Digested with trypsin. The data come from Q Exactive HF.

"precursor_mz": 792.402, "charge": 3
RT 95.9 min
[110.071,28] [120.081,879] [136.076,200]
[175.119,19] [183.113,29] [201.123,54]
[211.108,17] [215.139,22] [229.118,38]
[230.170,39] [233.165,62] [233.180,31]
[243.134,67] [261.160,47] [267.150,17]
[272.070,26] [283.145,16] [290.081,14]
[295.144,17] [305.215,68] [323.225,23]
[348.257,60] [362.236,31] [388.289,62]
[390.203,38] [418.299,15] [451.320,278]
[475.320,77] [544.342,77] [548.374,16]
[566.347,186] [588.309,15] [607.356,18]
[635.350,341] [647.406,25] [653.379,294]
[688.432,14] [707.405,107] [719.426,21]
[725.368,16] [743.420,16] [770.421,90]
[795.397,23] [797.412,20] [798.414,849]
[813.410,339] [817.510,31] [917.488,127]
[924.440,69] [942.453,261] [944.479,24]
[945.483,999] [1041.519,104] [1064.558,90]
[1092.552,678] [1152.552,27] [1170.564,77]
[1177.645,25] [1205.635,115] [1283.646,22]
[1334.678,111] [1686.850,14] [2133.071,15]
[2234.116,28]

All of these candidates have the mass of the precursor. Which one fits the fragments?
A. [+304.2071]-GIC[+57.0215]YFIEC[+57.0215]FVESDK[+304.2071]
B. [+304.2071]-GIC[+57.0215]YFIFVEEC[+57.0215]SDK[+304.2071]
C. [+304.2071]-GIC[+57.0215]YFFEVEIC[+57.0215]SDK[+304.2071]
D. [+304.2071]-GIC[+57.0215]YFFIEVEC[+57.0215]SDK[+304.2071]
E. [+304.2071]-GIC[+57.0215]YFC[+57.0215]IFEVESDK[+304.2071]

The answer is D, [+304.2071]-GIC[+57.0215]YFFIEVEC[+57.0215]SDK[+304.2071].

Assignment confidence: 99%
Matched peaks:
| m/z | ion |
|---|---|
| 120.08 | F immonium |
| 136.08 | Y immonium |
| 201.12 | EV-28 internal |
| 211.11 | EV-18 internal |
| 215.14 | IE-28 internal |
| 229.12 | EV internal |
| 233.17 | FI-28 internal |
| 243.13 | IE internal |
| 261.16 | FI internal |
| 267.15 | FF-28 internal |
| 272.07 | EC[+57.0215]-18 internal |
| 290.08 | EC[+57.0215] internal |
| 295.14 | FF internal |
| 305.22 | cleaved tag |
| 362.24 | b(1) |
| 390.20 | FIE internal |
| 451.32 | y(1) |
| 475.32 | b(2) |
| 566.35 | y(2) |
| 607.36 | a(3) |
| 635.35 | b(3) |
| 653.38 | y(3) |
| 770.42 | a(4) |
| 795.40 | y(4)-18 |
| 798.41 | b(4) |
| 813.41 | y(4) |
| 917.49 | a(5) |
| 924.44 | y(5)-18 |
| 942.45 | y(5) |
| 945.48 | b(5) |
| 1041.52 | y(6) |
| 1064.56 | a(6) |
| 1092.55 | b(6) |
| 1152.55 | y(7)-18 |
| 1170.56 | y(7) |
| 1177.65 | a(7) |
| 1205.64 | b(7) |
| 1283.65 | y(8) |
| 1334.68 | b(8) |